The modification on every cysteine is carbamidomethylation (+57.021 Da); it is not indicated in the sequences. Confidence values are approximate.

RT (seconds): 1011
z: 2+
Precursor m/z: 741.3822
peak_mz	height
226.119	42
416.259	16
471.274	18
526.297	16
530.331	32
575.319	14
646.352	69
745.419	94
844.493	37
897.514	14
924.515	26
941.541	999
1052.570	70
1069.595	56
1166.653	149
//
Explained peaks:
416.26: y3
646.35: y5
745.42: y6
844.49: y7
941.54: y8
471.27: y8^2
1069.60: y9
1166.65: y10
924.52: y8-NH3
1052.57: y9-NH3
526.30: y9-H2O^2
575.32: y10-NH3^2
226.12: int PQ
Best match: ADEPQPVVTEQIR - 99%
PTMs: none
Molecular formula: C63H104N18O23
Monoisotopic mass: 1480.7522 Da
Precursor error: -1.6 ppm
Intensity explained: 97%
Bond coverage: 7 of 12
Neutral mass: 1480.750 Da

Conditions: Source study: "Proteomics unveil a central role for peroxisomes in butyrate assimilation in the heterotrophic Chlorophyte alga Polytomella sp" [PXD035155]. Sample from Polytomella sp. SAG 198.80. Cleaved with trypsin. Data were collected on Q Exactive HF.